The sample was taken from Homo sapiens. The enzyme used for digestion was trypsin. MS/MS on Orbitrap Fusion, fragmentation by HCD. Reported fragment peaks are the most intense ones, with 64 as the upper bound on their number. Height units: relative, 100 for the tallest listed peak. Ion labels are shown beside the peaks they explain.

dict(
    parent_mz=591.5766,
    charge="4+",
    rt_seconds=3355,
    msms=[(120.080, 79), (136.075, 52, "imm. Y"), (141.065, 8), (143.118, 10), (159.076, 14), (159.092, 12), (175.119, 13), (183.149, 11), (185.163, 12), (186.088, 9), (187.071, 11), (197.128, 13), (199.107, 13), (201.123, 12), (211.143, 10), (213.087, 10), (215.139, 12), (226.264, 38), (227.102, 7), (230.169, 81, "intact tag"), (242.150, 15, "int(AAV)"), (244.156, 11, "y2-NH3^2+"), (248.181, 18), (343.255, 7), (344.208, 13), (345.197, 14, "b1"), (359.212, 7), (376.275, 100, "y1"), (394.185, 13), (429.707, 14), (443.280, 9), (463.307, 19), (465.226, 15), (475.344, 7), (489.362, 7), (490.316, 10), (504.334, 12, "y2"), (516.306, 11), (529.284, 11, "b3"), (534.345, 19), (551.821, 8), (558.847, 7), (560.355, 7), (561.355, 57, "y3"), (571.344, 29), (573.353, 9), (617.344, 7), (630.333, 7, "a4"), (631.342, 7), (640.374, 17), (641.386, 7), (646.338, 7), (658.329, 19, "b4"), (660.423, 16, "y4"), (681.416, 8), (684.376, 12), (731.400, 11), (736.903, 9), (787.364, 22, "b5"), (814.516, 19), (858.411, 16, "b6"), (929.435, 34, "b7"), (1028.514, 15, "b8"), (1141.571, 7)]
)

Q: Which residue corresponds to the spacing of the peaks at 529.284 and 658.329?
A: With a residue mass of 129.043, glutamate (E) matches the gap of 129.045.

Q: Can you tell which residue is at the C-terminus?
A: K, lysine.

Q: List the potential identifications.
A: [TMT6plex]-DPSEEAAVLQYASLVGQK[TMT6plex]
ID confidence: 99%

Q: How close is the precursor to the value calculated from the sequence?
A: Theoretical m/z 591.5769; mass error -0.5 ppm.

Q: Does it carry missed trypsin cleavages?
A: No.